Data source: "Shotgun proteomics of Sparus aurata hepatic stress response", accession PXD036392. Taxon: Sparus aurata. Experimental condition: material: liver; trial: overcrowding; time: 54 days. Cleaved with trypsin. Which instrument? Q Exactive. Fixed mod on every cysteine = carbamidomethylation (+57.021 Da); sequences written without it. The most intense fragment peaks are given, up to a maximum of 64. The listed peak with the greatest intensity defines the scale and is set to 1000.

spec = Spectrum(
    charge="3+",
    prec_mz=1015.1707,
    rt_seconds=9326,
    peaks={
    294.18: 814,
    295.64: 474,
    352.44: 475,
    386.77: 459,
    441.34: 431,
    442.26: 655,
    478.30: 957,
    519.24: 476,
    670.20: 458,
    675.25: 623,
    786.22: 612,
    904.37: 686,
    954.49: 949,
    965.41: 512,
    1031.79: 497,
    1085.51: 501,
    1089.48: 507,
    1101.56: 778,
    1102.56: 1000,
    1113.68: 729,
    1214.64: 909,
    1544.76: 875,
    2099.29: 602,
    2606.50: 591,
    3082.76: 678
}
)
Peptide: LDNYDAPDIANIAISNELFEEAFAIFK
Probability: 90%
Chemical formula: C140H207N31O45; Calculated monoisotopic mass: 3042.4862 Da; Cleavages seen: 7 of 26; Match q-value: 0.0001
Peak labels: 1102.56 y(9) M+1 | 478.30 y(4) | 954.49 y(8) | 1214.64 y(10) | 1544.76 y(13) | 294.18 y(2) | 1101.56 y(9) | 904.37 b(8) | 519.24 int ELFE